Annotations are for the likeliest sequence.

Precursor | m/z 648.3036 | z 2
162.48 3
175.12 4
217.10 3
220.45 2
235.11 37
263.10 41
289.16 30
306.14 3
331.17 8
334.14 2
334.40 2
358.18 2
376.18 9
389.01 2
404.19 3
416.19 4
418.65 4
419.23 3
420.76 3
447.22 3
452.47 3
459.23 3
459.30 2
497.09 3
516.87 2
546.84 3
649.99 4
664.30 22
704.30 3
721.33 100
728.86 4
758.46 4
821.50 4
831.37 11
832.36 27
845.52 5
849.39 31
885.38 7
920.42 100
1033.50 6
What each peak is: y(1) +R = 175.12 | y(2) +N = 289.16 | y(3) +D = 404.19 | y(5) +PY = 664.30 | y(6) +G = 721.33 | y(7) +Q = 849.39 | y(8) +A = 920.42 | y(9) +I = 1033.50 | b(2) +N(deam)F = 263.10 | b(3) +I = 376.18 | b(4) +A = 447.22 | y(6)-NH3 = 704.30 | y(7)-H2O = 831.37 | y(7)-NH3 = 832.36 | y(7)-H2O++ = 416.19 | b(3)-H2O = 358.18 | a(2) = 235.11 | a(4) = 419.23
Peptide: N(deam)FIAQGPYDNR
ID confidence: 0.98
Modifications: deamidation on N1
Molecular formula: C57H82N16O19
Monoisotopic mass: 1294.5942 Da
Precursor error: -1.2 ppm
Share of listed intensity explained: 85%
Cleavages seen: 8 of 10
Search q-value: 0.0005
From protein: Vacuolar proton pump subunit B (LOC113094590, A0A6P6P4S4)
Measured neutral mass: 1294.593 Da
Order not fixed by the main ion series: N1-F2, P7-Y8

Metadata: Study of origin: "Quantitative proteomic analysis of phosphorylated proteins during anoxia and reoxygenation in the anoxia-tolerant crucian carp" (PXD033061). Sample origin: Carassius carassius. Recorded for this sample: material: brain; extract: phosphopeptides (TiO2 enrichment). The proteins had been digested by trypsin. What were the spectra measured on? Q Exactive.